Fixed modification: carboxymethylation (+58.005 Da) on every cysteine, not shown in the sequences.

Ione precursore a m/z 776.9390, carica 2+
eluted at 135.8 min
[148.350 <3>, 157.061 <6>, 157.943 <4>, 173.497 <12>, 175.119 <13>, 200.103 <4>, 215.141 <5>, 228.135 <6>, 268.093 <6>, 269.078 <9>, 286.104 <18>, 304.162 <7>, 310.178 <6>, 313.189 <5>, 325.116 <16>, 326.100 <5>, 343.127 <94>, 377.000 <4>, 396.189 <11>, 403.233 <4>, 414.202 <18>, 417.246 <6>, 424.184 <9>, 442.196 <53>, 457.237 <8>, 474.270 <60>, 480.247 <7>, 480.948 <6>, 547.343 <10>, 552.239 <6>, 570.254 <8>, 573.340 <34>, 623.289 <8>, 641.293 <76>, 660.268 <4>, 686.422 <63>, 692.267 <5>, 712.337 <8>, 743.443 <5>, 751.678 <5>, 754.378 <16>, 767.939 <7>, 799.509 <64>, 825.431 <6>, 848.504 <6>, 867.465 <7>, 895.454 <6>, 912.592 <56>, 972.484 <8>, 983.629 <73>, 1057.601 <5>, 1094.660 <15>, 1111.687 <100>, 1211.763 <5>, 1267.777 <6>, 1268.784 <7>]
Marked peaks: {"y1 +R": 175.119, "y2 +E": 304.162, "y3 +L": 417.246, "y4 +G": 474.270, "y5 +V": 573.340, "y6 +L": 686.422, "y7 +I": 799.509, "y8 +L": 912.592, "y9 +A": 983.629, "y10 +Q": 1111.687, "y12 +GV": 1267.777, "b1 +[+27.9949]-Q": 157.061, "b2 +E": 286.104, "b3 +G": 343.127, "b4 +V": 442.196, "b5 +Q": 570.254, "b6 +A": 641.293, "b7 +L": 754.378, "b8 +I": 867.465, "y4-NH3": 457.237, "y10-NH3": 1094.660, "y10-H2O^2": 547.343, "b2-H2O": 268.093, "b2-NH3": 269.078, "b3-H2O": 325.116, "b3-NH3": 326.100, "b4-H2O": 424.184, "b5-H2O": 552.239, "b6-H2O": 623.289, "a4": 414.202, "p-H2O^2": 767.939, "int QA": 200.103, "int VQ": 228.135, "int QAL": 313.189, "y12+i": 1268.784}
First choice: [+27.9949]-QEGVQALILVGLER [fairly high, 90%]
Mods: formylation on the N-terminus | Elemental formula: C68H117N19O22 | Precursor mass error: +0.9 ppm | Measured neutral mass: 1551.863 Da | Stretches of unproven order: none

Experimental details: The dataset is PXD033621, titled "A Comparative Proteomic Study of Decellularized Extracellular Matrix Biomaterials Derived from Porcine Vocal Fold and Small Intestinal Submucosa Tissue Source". The sample was obtained from Sus scrofa. Enzymatic digestion was performed using trypsin. Instrument of acquisition: Orbitrap Fusion.